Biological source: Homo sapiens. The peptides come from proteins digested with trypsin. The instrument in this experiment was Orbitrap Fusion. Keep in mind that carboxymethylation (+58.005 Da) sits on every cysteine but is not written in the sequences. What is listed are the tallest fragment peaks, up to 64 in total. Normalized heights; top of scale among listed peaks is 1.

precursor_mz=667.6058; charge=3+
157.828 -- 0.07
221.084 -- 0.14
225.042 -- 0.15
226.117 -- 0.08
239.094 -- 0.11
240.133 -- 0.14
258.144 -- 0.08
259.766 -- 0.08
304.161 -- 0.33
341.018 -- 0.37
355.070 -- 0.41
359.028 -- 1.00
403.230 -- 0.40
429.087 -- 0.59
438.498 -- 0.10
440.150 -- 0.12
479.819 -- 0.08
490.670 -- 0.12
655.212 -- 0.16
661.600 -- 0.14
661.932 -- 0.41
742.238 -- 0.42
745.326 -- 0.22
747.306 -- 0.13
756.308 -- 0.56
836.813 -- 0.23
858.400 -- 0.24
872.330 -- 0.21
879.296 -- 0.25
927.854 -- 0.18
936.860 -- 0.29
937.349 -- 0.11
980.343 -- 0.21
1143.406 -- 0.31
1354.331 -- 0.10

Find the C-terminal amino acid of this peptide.
K, that is, lysine.

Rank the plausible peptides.
KEACPTGLYTHSGECCK
Chance of being right: 0.99
Not ruled out: none found

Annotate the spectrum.
655.212	y5
742.238	y6
879.296	y7
440.150	y7²⁺
980.343	y8
490.670	y8²⁺
1143.406	y9
756.308	y13²⁺
836.813	y14²⁺
872.330	y15²⁺
936.860	y16²⁺
258.144	b2
745.326	b7
858.400	b8
927.854	b16²⁺
747.306	y13-H2O²⁺
240.133	b2-H2O
661.600	prec-H2O³⁺
661.932	prec-NH3³⁺

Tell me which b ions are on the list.
b2, b7, b8 and b16.

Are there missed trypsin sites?
1; cleavage was missed after K1.

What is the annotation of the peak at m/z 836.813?
The peak at m/z 836.813 comes from y14²⁺, that is, the last 14 residues (CPTGLYTHSGECCK), charge 2+.

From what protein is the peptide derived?
Tumor necrosis factor receptor superfamily member 16 (NGFR, P08138), residues 29 to 45.